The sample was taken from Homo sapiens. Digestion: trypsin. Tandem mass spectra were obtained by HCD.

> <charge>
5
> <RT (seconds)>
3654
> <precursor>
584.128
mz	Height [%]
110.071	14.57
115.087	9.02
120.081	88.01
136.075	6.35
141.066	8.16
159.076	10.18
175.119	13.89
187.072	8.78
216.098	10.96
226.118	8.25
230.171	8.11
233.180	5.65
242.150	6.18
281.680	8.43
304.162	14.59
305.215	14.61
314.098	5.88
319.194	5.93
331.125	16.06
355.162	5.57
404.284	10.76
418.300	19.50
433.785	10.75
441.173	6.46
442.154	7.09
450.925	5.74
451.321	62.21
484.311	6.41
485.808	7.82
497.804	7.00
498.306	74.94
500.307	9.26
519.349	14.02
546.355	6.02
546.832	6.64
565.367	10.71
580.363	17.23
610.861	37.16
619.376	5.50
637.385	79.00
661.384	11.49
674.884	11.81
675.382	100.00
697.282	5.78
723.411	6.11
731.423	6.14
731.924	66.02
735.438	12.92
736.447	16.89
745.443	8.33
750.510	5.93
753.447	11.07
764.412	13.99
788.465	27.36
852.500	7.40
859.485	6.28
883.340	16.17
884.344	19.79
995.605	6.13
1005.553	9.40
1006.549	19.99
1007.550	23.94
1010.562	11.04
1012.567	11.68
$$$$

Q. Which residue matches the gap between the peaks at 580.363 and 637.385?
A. The separation is 57.022, consistent with glycine (G) at residue mass 57.021.

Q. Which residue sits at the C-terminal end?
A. That is lysine (K).

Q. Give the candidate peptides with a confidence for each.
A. (+304.21)-K(+304.21)EEPQELLQSQDFVGEK(+304.21)
Match confidence: 99%

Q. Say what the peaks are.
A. 120.081 -> immonium F, 159.076 -> internal GE-CO, 187.072 -> internal GE, 216.098 -> internal QS, 226.118 -> internal PQ, 242.150 -> internal LQ, 281.680 -> y2-H2O^2+, 305.215 -> whole tag, 319.194 -> y3^2+, 331.125 -> internal SQD, 355.162 -> internal EPQ, 433.785 -> b2^2+, 451.321 -> y1, 498.306 -> b3^2+, 546.832 -> b4^2+, 580.363 -> y2, 610.861 -> b5^2+, 619.376 -> y3-H2O, 637.385 -> y3, 675.382 -> b6^2+, 723.411 -> b7-NH3^2+, 731.924 -> b7^2+, 736.447 -> y4, 788.465 -> b8^2+, 852.500 -> b9^2+, 995.605 -> b3

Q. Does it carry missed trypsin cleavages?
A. The peptide has 1, after K1.

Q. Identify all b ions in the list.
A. b2, b3, b4, b5, b6, b7, b8 and b9.

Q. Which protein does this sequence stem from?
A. Arginyl-tRNA--protein transferase 1 (ATE1, O95260), residues 160 to 176.

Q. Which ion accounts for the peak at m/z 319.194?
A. At m/z 319.194 the ion is y3^2+, which denotes the last 3 residues (GEK), charge 2+.